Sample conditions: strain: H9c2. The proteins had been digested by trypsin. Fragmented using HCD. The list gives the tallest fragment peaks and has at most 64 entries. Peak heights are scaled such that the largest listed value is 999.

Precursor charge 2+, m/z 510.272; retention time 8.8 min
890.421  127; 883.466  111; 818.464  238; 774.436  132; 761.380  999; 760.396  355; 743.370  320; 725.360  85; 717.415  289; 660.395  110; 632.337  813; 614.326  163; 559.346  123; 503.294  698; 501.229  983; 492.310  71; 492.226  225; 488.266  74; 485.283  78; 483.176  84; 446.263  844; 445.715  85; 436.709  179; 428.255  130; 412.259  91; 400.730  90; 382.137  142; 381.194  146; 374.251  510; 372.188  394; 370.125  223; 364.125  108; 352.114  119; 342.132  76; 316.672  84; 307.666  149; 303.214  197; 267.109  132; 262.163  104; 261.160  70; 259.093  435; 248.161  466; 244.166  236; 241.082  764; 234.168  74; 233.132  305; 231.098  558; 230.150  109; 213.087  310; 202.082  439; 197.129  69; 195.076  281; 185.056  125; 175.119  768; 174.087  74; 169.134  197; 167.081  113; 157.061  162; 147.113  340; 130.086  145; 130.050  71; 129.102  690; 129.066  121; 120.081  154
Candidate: SNTGTIPTTK
Est. probability: 0.99
Mods: none; Theoretical neutral mass: 1018.5295 Da; Explained intensity: 25%; Backbone bonds with an ion: 7 of 9; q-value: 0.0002
Labelled peaks: 129.102 y1-H2O | 130.086 y1-NH3 | 147.113 y1 | 174.087 a2 | 185.056 b2-NH3 | 202.082 b2 | 230.150 y2-H2O | 248.161 y2 | 400.730 y8-H2O^2+ | 428.255 y4-H2O | 446.263 y4 | 559.346 y5 | 660.395 y6 | 717.415 y7 | 818.464 y8